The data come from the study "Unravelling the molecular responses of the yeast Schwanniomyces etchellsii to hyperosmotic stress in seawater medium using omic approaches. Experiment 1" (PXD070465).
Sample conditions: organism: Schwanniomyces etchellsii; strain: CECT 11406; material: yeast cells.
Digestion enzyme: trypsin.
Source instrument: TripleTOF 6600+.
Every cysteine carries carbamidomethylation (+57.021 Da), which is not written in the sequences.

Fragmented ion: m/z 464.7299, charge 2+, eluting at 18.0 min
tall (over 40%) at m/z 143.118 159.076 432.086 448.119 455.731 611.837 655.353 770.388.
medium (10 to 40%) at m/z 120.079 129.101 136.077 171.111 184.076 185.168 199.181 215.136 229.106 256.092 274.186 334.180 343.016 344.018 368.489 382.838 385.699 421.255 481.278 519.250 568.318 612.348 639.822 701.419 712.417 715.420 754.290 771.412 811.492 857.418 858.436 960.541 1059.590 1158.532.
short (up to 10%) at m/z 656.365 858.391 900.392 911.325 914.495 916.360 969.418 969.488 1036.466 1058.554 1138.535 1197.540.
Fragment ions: 770.388 y6, 159.076 b2, 655.353 y5, 455.731 precursor-H2O^2, 421.255 y3, 568.318 y4, 857.418 y7, 120.079 imm F, 256.092 b3-H2O, 274.186 y2, 385.699 y6^2
Call: ASDSFFVR
Confidence: very strong, 99%
Next best: -
Elemental formula: C42H61N11O13 | Bond coverage: 6 of 7 | Observed mass: 927.445 Da | Order not fixed by the main ion series: V7-R8